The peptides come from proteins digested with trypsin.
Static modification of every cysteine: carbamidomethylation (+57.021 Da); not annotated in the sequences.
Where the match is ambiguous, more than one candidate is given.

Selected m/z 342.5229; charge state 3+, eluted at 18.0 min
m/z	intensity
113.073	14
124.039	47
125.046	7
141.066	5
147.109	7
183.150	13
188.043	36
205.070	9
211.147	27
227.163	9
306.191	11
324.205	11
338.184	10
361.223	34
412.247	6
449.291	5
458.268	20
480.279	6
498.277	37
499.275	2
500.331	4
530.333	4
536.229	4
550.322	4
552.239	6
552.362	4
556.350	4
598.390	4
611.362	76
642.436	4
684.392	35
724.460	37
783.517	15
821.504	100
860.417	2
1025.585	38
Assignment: GM(+15.99)PLLHSVR
Confidence: high
Mods: oxidation on M2
Formula: C44H76N14O12S
Calculated monoisotopic mass: 1024.5488 Da
Bonds covered: 5 of 8
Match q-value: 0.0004
Order not shown by the fragments: G1-M2, S7-R9
Assignments: 141.066 = b2-CH4SO | 183.150 = int(PL-CO) | 211.147 = int(PL) | 306.191 = y5²⁺ | 338.184 = int(LHS) | 361.223 = y3 | 480.279 = y4-H2O | 498.277 = y4 | 611.362 = y5 | 724.460 = y6 | 821.504 = y7